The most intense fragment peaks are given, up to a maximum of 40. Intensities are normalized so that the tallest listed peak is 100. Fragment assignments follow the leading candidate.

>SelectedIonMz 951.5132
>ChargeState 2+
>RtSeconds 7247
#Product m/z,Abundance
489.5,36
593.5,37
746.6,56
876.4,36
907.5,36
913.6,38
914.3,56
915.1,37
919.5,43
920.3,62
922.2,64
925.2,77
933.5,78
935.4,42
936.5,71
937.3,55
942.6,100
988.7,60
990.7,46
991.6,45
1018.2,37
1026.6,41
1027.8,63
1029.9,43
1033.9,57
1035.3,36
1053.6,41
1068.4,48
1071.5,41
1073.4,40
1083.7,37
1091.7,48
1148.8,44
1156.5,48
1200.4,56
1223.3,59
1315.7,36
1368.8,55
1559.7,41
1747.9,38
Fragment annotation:
746.6 y5
914.3 b4
915.1 b4 isotope
942.6 parent-H2O++
988.7 y7
1156.5 b6
1368.8 b8
1559.7 y10
Candidate sequences: {"[TMT6plex]-IC[Nethylmaleimide]C[Nethylmaleimide]DLEVLASK[TMT6plex]": "very strong, 99%"}
Error: +3.9 ppm
Share of listed intensity explained: 23%
Source protein: Propionyl-CoA carboxylase beta chain, mitochondrial (Pccb, Q99MN9)
Precursor neutral mass: 1901.012 Da

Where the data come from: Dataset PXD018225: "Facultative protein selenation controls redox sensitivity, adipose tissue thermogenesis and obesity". Source organism: Mus musculus. Enzymatic digestion was performed using trypsin. Note that the data were acquired on LTQ Orbitrap Velos with CID fragmentation. Fragment m/z values are accurate only to about 0.5.